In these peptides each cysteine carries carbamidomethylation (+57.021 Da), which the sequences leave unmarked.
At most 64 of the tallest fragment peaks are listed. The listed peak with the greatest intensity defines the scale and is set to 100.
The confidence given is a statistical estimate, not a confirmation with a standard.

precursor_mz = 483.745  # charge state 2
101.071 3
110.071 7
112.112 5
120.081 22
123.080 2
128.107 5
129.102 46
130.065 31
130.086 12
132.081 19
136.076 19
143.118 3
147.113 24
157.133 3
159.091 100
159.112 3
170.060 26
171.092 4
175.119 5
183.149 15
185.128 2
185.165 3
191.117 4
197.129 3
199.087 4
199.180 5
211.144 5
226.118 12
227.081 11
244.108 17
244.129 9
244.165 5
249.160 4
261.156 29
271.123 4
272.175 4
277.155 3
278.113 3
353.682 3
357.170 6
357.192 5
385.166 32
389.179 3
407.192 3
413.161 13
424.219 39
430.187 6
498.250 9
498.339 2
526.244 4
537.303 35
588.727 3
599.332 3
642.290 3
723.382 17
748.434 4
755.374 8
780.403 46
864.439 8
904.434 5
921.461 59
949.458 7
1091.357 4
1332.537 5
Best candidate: WGWIYNK (99%)
Elemental formula: C49H63N11O10; Matched intensity: 52%; Protein match: Nuclear pore complex protein Nup205a (NbNup205a, W6JJD5); Position in protein: 1215-1221; Neutral mass: 965.475 Da
Ions assigned: y1 (147.113), y2 (261.156), y3 (424.219), y4 (537.303), y5 (723.382), y6 (780.403), b2 (244.108), b3 (430.187), y1-H2O (129.102), y1-NH3 (130.086), y2-NH3 (244.129), y3-NH3 (407.192), y5-NH3++ (353.682), internal-IY-CO (249.160), internal-IY (277.155), internal-YN (278.113), internal-GWI (357.192), imm Y (136.076), imm W (159.091)

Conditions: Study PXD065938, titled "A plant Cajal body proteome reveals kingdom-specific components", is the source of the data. Source species: Nicotiana benthamiana. Conditions of this sample: material: leaf nuclear fractions and isolated Cajal bodies; extract: fluorescence-activated sorted nuclei and particles, crosslink reversed; method: label-free, Orbitrap Exploris 480, top20 HCD; pooled peak list. The sample was digested using trypsin. Where isotope peaks gave a fragment's charge, it was converted to its singly charged m/z.